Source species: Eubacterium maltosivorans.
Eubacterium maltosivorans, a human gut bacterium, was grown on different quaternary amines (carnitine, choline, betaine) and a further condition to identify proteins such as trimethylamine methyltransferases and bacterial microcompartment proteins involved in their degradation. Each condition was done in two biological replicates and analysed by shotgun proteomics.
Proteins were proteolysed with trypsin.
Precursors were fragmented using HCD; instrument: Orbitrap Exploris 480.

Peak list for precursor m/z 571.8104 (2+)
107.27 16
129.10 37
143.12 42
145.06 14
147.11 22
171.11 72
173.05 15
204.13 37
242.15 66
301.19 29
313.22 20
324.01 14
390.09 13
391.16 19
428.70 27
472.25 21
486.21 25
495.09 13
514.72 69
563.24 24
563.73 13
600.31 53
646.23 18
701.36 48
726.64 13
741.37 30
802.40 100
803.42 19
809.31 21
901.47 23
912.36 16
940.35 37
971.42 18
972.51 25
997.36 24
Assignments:
y1-18	129.10
a2	143.12
y1	147.11
b2	171.11
y2	204.13
b3	242.15
y3	301.19
y5	472.25
y7	600.31
y8	701.36
y9	802.40
y10	901.47
y11	972.51
Putative peptide: VAAVTTGAGNPGK 99%
Formula: C48H83N15O17; Mass error: -2.5 ppm; Matched intensity: 55%; Backbone bonds with an ion: 9 of 12; Source protein: Probable nitronate monooxygenase (CPZ25_001340, A0A4V1GLJ5); Position in protein: 86-98; Neutral mass: 1141.606 Da; Order taken from the database: V1-A2, G7-A8, G9-N10